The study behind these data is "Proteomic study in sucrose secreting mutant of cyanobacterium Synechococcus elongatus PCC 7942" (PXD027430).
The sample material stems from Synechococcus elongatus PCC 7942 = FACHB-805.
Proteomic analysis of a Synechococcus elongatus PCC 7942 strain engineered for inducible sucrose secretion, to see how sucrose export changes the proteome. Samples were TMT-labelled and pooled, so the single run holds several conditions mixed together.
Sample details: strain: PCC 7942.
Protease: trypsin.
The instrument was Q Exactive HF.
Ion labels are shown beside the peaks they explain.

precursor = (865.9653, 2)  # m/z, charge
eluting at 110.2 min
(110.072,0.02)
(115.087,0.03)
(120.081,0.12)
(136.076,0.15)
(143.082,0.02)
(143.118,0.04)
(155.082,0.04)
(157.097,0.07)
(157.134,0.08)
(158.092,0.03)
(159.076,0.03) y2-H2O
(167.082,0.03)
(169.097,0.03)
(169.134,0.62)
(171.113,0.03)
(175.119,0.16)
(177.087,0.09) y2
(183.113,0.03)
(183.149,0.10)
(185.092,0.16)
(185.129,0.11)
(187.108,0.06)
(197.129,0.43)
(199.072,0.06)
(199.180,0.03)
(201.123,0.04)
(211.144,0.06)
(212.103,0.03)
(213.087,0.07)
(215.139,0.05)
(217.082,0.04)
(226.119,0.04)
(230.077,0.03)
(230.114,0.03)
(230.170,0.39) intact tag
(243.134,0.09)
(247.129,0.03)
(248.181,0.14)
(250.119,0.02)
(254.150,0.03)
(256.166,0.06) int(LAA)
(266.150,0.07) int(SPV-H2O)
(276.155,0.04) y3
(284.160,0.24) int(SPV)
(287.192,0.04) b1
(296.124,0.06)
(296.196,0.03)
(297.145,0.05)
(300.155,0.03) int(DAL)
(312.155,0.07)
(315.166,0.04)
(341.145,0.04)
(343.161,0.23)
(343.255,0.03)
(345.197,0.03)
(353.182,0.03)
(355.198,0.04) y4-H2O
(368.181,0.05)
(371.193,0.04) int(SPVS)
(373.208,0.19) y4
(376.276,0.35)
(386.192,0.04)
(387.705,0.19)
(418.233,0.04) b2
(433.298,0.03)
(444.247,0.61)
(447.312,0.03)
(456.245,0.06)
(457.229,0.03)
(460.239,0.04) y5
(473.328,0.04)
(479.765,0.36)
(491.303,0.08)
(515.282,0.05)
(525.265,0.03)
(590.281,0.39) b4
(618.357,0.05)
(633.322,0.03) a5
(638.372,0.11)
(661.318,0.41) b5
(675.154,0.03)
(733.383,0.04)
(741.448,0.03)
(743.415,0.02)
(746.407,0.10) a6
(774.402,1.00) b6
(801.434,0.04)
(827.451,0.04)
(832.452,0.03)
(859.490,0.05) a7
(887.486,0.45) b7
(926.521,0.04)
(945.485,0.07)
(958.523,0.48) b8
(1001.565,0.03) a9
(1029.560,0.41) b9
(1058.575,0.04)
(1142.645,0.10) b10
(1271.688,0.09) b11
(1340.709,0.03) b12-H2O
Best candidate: (+229.16)-GMGDALLAALESPVSA
Reliability: secure
Elemental formula: C72[13C]4H128N17[15N]O25S; Calculated mass: 1729.9123 Da; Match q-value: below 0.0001; Precursor neutral mass: 1729.916 Da; Residues whose order the peaks leave open: G3-D4, S15-A16